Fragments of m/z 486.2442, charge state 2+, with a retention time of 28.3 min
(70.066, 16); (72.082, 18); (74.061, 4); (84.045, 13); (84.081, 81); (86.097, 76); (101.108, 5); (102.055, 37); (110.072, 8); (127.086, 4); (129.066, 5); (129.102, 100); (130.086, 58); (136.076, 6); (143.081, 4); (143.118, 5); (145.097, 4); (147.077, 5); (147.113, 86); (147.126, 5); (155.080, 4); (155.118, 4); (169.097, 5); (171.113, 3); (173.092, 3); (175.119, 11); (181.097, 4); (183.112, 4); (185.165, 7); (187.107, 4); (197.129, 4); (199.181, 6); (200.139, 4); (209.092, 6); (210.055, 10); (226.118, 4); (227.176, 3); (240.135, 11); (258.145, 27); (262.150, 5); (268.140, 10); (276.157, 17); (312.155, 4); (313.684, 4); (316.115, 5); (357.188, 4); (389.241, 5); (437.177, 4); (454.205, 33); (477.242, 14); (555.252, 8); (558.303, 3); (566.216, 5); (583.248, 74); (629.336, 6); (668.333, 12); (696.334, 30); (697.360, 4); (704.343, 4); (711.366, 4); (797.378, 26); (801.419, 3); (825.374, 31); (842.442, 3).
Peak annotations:
- 147.113: y(1) +K
- 276.157: y(2) +E
- 389.241: y(3) +L
- 704.343: y(6) +ADE
- 268.140: b(2) +(-17.03)-QR
- 454.205: b(4) +AD
- 583.248: b(5) +E
- 696.334: b(6) +L
- 825.374: b(7) +E
- 129.102: y(1)-18
- 130.086: y(1)-17
- 258.145: y(2)-18
- 842.442: y(7)-18
- 437.177: b(4)-17
- 566.216: b(5)-17
- 84.045: a(1)
- 555.252: a(5)
- 668.333: a(6)
- 797.378: a(7)
- 477.242: parent-18^2
- 316.115: internal-ADE
- 84.081: immonium K-17
- 86.097: immonium L/I
- 101.108: immonium K
- 102.055: immonium E
Match: (-17.03)-QRADELEK
ID confidence: very likely
Modified residues: cyclisation to pyroglutamate on the N-terminus
Theoretical neutral mass: 970.4720 Da
Precursor error: +1.9 ppm
Matched intensity: 78%
Backbone bonds with an ion: 5 of 7
Source protein: Lysosome-Related Organelle protein (lro-1, Q23179)
Taxon: Caenorhabditis elegans
Order taken from the database: Q1-R2, A3-D4

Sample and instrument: Species in the dataset: Caenorhabditis elegans and Homo sapiens. Enzyme used for proteolysis: trypsin. The fragmentation method was HCD, and the measurements were made on Q Exactive HF.